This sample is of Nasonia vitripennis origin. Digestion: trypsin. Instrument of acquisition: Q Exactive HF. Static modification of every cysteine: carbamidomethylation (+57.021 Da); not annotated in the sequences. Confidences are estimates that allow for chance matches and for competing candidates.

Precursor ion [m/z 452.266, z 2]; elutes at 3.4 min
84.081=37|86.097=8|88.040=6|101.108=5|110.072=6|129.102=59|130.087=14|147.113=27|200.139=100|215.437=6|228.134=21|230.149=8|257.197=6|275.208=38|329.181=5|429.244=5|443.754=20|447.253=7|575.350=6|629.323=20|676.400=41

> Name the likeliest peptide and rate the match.
NITKGDKK
How sure: 99%

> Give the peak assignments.
200.139	a2
129.102	y1-H2O
676.400	y6
275.208	y2
84.081	immonium K-NH3
147.113	y1
228.134	b2
629.323	b6
443.754	prec-NH3++
130.087	y1-NH3
230.149	internal TK
86.097	immonium L/I
447.253	y4
257.197	y2-H2O
88.040	immonium D
575.350	y5
429.244	y4-H2O
329.181	b3
101.108	immonium K

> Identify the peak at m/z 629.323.
m/z 629.323 is b6: the first 6 residues (NITKGD), charge 1+.

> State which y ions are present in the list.
y1, y2, y4, y5 and y6.

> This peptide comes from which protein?
Histone H2B (A0A7M7QKA8), residues 124 to 131 (other genes whose proteins hold it: 1).